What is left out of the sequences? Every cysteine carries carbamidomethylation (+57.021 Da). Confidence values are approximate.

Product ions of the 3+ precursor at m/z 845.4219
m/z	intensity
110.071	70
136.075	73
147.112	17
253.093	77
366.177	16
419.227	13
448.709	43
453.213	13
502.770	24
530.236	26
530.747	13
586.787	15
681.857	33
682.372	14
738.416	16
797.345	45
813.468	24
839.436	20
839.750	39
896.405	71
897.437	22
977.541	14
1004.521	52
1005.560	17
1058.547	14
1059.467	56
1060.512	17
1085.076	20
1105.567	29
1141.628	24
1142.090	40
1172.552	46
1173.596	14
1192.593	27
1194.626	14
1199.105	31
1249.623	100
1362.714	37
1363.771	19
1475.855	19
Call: HDLSETNVYLIGSTPGRFQGSQK
Posterior probability: 99%
Lower-ranked matches: none
Formula: C110H172N32O37 | Calculated mass: 2533.2561 Da | Matched intensity: 79% | Protein's organism: Homo sapiens | Observed mass: 2533.244 Da
Explained peaks: 110.071 is imm. H; 136.075 is imm. Y; 147.112 is y1; 253.093 is b2; 366.177 is b3; 419.227 is y4; 448.709 is b8^2+; 453.213 is b4; 502.770 is y9^2+; 530.236 is b9^2+; 586.787 is b10^2+; 681.857 is y13^2+; 738.416 is y14^2+; 797.345 is b7; 839.436 is parent-H2O^3+; 839.750 is parent-NH3^3+; 896.405 is b8; 1004.521 is y9; 1058.547 is b19^2+; 1059.467 is b9; 1105.567 is y10; 1172.552 is b10; 1192.593 is y11; 1199.105 is y22^2+; 1249.623 is y12; 1362.714 is y13

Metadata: The biological source of the sample is Homo sapiens. Proteins were proteolysed with trypsin. Fragmented by HCD.